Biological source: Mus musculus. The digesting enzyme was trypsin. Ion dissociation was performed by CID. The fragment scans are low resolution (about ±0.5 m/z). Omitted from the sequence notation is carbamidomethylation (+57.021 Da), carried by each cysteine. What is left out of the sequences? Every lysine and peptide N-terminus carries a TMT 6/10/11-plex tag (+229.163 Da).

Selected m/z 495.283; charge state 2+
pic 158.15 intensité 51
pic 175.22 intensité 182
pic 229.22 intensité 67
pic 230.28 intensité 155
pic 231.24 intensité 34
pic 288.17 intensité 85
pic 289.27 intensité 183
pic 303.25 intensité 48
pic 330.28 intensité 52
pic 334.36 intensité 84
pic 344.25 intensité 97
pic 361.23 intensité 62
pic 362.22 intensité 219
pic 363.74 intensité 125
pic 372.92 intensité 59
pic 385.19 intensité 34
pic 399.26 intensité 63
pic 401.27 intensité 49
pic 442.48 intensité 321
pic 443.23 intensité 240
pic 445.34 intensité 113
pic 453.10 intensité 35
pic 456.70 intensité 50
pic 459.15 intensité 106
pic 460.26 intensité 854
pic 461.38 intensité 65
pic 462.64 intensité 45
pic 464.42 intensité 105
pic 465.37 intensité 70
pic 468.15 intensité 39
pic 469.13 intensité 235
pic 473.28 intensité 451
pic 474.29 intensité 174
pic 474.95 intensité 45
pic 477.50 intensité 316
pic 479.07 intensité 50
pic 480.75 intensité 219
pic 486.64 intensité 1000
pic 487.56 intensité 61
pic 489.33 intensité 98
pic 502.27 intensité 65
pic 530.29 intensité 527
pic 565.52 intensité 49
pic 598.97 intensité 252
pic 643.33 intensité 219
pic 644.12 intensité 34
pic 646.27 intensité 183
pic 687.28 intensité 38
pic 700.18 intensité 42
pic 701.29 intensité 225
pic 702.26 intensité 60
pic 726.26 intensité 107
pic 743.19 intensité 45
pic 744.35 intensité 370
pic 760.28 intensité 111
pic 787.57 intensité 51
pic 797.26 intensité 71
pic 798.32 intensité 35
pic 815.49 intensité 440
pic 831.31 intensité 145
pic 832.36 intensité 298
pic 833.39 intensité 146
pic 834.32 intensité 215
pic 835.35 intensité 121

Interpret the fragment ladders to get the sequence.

In neutral form, the 2+ precursor at m/z 495.283 has a mass of 988.551 Da.

y series, C-terminal end first, starting from the mass of water plus a proton (19.018):
y1 175.22: +156.20 = R
y 460.26: +285.04 = a gap (could be E + R, or V + W, in either order)
y 646.27: +186.01 = a gap (could be W, or A + D, or E + G, or S + V, in either order)
Gap between the last y ion and the whole peptide (MH+): 343.29 = N with the terminal +229.16

The b-ion series, read from the N-terminus, with a start of 1.007 (one proton):
b1 344.25: +343.24 = N with the terminal +229.16
b2 401.27: +57.02 = G
b3 530.29: +129.02 = E
b4 643.33: +113.04 = L/I
b5 744.35: +101.02 = T
b6 815.49: +71.14 = A
Subtracting water and the last b ion from MH+: 156.06 = R

Peptide match NGELTAR; calc. mass 988.550 Da. Telling L from I takes more than these masses.

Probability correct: 98%
Annotated peaks: {"y1": 175.22, "y4": 460.26, "y6": 646.27, "b1": 344.25, "b2": 401.27, "b3": 530.29, "b4": 643.33, "b5": 744.35, "b6": 815.49, "y1-17": 158.15, "y4-17": 443.23, "a3": 502.27, "precursor-18(2+)": 486.64, "y4 iso1": 461.38}